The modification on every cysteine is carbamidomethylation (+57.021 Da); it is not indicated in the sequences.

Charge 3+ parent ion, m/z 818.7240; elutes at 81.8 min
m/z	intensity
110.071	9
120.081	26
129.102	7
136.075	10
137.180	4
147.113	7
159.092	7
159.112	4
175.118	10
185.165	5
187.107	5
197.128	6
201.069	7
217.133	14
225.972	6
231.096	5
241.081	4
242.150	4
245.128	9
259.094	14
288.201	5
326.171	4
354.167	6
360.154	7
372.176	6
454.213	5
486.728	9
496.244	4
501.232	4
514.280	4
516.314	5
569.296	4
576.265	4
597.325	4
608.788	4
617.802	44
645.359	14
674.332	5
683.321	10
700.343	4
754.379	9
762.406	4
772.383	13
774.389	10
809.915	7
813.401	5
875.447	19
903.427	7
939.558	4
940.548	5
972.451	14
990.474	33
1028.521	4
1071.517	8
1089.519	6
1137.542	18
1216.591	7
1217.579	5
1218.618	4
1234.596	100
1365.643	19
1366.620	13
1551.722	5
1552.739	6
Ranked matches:
  EEIFGPVMSVMPFDTEEEVLR (firm, 99%)
Modified residues: none; Chemical formula: C109H168N24O36S2; Monoisotopic mass: 2453.1494 Da; Matched intensity: 77%
Annotation:
110.071	9	unassigned
120.081	26	immonium F
129.102	7	unassigned
136.075	10	unassigned
137.180	4	unassigned
147.113	7	unassigned
159.092	7	unassigned
159.112	4	int(SV-CO)
175.118	10	y1
185.165	5	unassigned
187.107	5	int(SV)
197.128	6	int(PV)
201.069	7	unassigned
217.133	14	int(PF-CO)
225.972	6	unassigned
231.096	5	a2
241.081	4	b2-H2O
242.150	4	unassigned
245.128	9	int(PF)
259.094	14	b2
288.201	5	y2
326.171	4	unassigned
354.167	6	b3-H2O
360.154	7	int(PFD)
372.176	6	b3
454.213	5	unassigned
486.728	9	y8-H2O 2+
496.244	4	unassigned
501.232	4	b4-H2O
514.280	4	unassigned
516.314	5	y4
569.296	4	unassigned
576.265	4	b5
597.325	4	unassigned
608.788	4	y10-H2O 2+
617.802	44	y10 2+
645.359	14	y5
674.332	5	unassigned
683.321	10	y11 2+
700.343	4	unassigned
754.379	9	b7-H2O
762.406	4	unassigned
772.383	13	b7
774.389	10	y6
809.915	7	unassigned
813.401	5	unassigned
875.447	19	y7
903.427	7	b8
939.558	4	unassigned
940.548	5	unassigned
972.451	14	b9-H2O
990.474	33	b9
1028.521	4	unassigned
1071.517	8	b10-H2O
1089.519	6	b10
1137.542	18	y9
1216.591	7	y10-H2O
1217.579	5	y10-NH3
1218.618	4	unassigned
1234.596	100	y10
1365.643	19	y11
1366.620	13	unassigned
1551.722	5	y13
1552.739	6	y13 13C

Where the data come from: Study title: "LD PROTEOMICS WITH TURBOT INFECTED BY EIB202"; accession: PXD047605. The sample was prepared from Scophthalmus maximus. Recorded for this sample: material: liver lipid droplets; time: 48 hours post-injection; treatment: PBS injection (control). The proteins underwent trypsin digestion. Spectra were acquired by HCD fragmentation; the instrument was Q Exactive HF.